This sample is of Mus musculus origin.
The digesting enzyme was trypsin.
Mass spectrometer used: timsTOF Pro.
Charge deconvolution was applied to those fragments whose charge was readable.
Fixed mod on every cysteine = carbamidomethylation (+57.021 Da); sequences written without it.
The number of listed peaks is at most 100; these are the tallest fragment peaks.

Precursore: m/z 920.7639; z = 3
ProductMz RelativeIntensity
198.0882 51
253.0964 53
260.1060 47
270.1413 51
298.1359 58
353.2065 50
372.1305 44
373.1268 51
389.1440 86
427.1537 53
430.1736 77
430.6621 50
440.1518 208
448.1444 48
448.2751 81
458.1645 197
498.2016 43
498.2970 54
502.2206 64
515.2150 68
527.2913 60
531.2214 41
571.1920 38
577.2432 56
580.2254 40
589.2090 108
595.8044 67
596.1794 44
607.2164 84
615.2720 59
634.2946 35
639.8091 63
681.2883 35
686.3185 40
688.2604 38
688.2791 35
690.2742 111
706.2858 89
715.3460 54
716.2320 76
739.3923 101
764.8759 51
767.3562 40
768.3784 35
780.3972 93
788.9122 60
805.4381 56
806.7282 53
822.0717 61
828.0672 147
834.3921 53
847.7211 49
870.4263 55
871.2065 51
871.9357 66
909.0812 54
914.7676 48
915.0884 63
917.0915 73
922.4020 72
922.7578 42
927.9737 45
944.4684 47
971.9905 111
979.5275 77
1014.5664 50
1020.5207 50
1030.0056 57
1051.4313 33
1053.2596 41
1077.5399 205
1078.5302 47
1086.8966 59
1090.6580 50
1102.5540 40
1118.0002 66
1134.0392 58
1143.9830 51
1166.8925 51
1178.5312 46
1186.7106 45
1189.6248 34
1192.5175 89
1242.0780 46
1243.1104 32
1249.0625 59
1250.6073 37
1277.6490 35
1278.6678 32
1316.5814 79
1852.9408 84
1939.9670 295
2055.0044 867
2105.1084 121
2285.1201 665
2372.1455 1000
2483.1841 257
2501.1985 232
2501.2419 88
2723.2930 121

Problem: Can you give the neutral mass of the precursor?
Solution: Neutral mass: 2759.270 Da; formula: (m/z − 1.00728) × 3.

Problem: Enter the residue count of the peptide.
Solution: 24 amino acid residues.

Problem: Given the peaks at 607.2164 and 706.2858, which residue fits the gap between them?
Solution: Difference 99.0694, in line with valine (V) (residue mass 99.0684).

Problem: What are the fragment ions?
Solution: y4 448.2751 | y6 +YQ 739.3923 | y9(2+) +SNL 527.2913 | y10(2+) +H 595.8044 | y11 +S 1277.6490 | y14(2+) +ADL 788.9122 | y15(2+) +Y 870.4263 | y16 +I 1852.9408 | y17 +S 1939.9670 | y18 +D 2055.0044 | y19(2+) +V 1077.5399 | y20 +M 2285.1201 | y21 +S 2372.1455 | y22(2+) +Q 1250.6073 | b3 +EMQ 389.1440 | b5 +SM 607.2164 | b6 +V 706.2858 | y14-NH3(2+) 780.3972 | y20-H2O(2+) 1134.0392 | y22-NH3 2483.1841 | y22-NH3(2+) 1242.0780 | b4-H2O 458.1645 | b5-H2O 589.2090 | b6-H2O 688.2791 | prec-H2O(3+) 914.7676 | prec-NH3(3+) 915.0884 | MQ internal 260.1060

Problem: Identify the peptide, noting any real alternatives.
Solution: EMQSMVDSIYADLSHSNLYQSLTK, probability 99%

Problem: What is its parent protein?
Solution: Fibrous sheath-interacting protein 2 (Fsip2, A2ARZ3), residues 4869 to 4892.